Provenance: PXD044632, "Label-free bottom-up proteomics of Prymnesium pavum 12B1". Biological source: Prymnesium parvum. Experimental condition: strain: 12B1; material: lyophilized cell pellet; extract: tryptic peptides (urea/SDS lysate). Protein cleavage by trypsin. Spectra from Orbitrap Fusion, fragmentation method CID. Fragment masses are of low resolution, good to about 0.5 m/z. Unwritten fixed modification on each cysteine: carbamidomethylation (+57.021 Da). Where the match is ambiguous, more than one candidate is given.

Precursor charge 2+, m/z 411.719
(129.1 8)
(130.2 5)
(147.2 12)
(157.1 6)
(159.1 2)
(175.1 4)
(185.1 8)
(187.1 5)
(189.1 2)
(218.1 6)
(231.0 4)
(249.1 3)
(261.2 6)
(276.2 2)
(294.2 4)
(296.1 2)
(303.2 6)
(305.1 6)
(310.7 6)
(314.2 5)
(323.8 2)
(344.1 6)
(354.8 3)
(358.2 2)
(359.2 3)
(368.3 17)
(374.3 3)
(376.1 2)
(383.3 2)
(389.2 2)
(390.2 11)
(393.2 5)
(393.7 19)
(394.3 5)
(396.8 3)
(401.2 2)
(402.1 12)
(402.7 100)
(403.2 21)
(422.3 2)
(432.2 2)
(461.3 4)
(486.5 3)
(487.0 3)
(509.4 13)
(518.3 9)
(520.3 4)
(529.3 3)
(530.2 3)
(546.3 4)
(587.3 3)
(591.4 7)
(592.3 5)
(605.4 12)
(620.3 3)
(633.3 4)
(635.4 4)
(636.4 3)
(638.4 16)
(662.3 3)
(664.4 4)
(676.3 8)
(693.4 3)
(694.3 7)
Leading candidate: SPESFKK - 70%
Explained peaks: 147.2: y(1) +K, 422.3: y(3) +FK, 509.4: y(4) +S, 638.4: y(5) +E, 368.3: y(6) 2+ +P, 185.1: b(2) +SP, 314.2: b(3) +E, 401.2: b(4) +S, 676.3: b(6) +FK, 129.1: y(1)-H2O, 296.1: b(3)-H2O, 530.2: b(5)-H2O, 157.1: a(2), 402.7: p-H2O 2+